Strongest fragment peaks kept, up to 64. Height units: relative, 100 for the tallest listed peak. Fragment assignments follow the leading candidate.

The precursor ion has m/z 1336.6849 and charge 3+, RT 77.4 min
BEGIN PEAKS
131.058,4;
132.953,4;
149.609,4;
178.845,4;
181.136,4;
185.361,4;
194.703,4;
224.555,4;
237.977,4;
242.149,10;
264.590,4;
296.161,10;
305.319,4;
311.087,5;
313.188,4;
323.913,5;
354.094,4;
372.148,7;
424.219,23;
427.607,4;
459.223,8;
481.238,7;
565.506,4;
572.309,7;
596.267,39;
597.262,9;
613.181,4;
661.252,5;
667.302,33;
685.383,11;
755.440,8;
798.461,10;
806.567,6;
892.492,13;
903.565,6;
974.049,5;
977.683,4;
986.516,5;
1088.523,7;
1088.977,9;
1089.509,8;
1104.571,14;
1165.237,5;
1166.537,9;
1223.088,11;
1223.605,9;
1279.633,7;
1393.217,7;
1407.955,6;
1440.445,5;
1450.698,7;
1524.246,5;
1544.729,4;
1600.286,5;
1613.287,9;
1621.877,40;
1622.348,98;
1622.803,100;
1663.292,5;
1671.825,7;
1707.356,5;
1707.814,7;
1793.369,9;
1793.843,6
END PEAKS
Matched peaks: 755.440 is y6+; 892.492 is y7+ +H; 1104.571 is y9+ +PD; 1088.523 is y19++; 1223.088 is y22++ +LGV; 1279.633 is y23++ +I; 296.161 is b3+ +(-17.03)-QAL; 424.219 is b4+ +Q; 481.238 is b5+ +G; 596.267 is b6+ +D; 667.302 is b7+ +A; 313.188 is internal ALQ; 372.148 is internal QGDA; 459.223 is internal PVFD; 572.309 is internal PVFDL
Hits: {"(-17.03)-QALQGDAVPVFDLLILGVGPDGHTC(+57.02)SLFPDHPLLQER": "very likely"}
Elemental formula: C181H279N47O54S | Matched intensity: 28% | Backbone bonds with an ion: 11 of 36 | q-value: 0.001 | Source protein: 6-phosphogluconolactonase (Pgls, Q9CQ60) | Residues: 132-168 | Stretches of unproven order: Q1-L3, V8-L14, L16-V18, G19-F28, P29-D30, P32-R37

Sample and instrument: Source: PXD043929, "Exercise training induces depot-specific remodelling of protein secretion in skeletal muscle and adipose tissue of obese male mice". The sample material stems from Mus musculus. Conditions of this sample: material: visceral (epididymal) adipose tissue explant secretome; treatment: exercise training; health: obese; medium: EX-CELL 325 PF CHO serum-free medium. Protein cleavage by trypsin.